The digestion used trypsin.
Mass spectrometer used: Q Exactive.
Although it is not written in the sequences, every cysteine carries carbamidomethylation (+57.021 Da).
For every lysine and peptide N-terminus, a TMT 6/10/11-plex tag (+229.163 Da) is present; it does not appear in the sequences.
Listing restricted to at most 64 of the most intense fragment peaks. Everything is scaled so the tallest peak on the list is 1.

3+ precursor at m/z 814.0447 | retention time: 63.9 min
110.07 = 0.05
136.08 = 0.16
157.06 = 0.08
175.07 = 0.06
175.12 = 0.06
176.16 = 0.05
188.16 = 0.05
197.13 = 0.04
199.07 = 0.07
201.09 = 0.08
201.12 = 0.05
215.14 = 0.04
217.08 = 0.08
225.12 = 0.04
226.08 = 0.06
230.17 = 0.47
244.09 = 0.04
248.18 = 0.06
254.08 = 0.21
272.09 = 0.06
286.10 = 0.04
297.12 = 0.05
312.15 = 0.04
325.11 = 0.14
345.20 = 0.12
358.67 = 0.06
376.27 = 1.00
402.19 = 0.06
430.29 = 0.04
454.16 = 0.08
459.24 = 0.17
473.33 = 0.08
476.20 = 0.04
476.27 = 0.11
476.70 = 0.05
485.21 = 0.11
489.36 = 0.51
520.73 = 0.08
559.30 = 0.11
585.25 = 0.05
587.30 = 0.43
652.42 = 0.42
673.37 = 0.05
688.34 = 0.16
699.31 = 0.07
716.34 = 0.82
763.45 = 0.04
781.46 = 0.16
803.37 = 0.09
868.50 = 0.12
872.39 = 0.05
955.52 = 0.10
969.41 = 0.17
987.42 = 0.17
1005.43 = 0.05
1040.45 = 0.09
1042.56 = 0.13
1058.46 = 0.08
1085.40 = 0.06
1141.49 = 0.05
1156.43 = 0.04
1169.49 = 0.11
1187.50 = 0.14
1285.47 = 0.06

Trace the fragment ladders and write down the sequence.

Precursor m/z = 814.0447, charge = 3+, neutral mass = 2439.112 Da.

y-ion series, C-terminus onward, starting at 19.018 (water plus a proton):
y1 376.27: +357.25 = K(+229.16)
y2 489.36: +113.09 = L/I
y3 652.42: +163.06 = Y
y4 781.46: +129.04 = E
y5 868.50: +87.04 = S
y6 955.52: +87.02 = S
y7 1042.56: +87.04 = S
Intact peptide (MH+) less the final y ion: 1397.56 = a stretch that the mass alone does not identify

b ladder as read from the N-terminus, with a proton (1.007) as the base:
b1 345.20: +344.19 = D with the terminal +229.16
b2 459.24: +114.04 = N
b3 587.30: +128.06 = Q
b4 716.34: +129.04 = E
b5 803.37: +87.03 = S
b? 1085.40: +282.03 = a stretch that the mass alone does not identify
b? 1156.43: +71.03 = A
b? 1285.47: +129.04 = E

Across the two ladders, b 1285.47 to the complement of y 1042.56: 113.10 = L/I

Reading, N- to C-terminus: DNQES{282.03}AELSSSEYLK (unresolved stretches are given as masses). Read L as L or I.

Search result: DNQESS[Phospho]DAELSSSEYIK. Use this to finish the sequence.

282.03: S[Phospho]D, 282.025 by calculation
Total: 2439.110 Da calculated, 2439.112 Da from the precursor.

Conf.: 98%
What each peak is:
m/z 136.08: Y immonium
m/z 157.06: internal SS-H2O
m/z 175.07: internal SS
m/z 199.07: internal ES-H2O
m/z 201.09: internal AE
m/z 201.12: internal LS
m/z 217.08: internal ES
m/z 230.17: whole tag
m/z 345.20: b1
m/z 376.27: y1
m/z 459.24: b2
m/z 489.36: y2
m/z 559.30: a3
m/z 587.30: b3
m/z 652.42: y3
m/z 688.34: a4
m/z 699.31: b4-NH3
m/z 716.34: b4
m/z 763.45: y4-H2O
m/z 781.46: y4
m/z 803.37: b5
m/z 868.50: y5
m/z 872.39: b6-H3PO4
m/z 955.52: y6
m/z 987.42: b7-H3PO4
m/z 1042.56: y7
m/z 1058.46: b8-H3PO4
m/z 1085.40: b7
m/z 1156.43: b8
m/z 1187.50: b9-H3PO4
m/z 1285.47: b9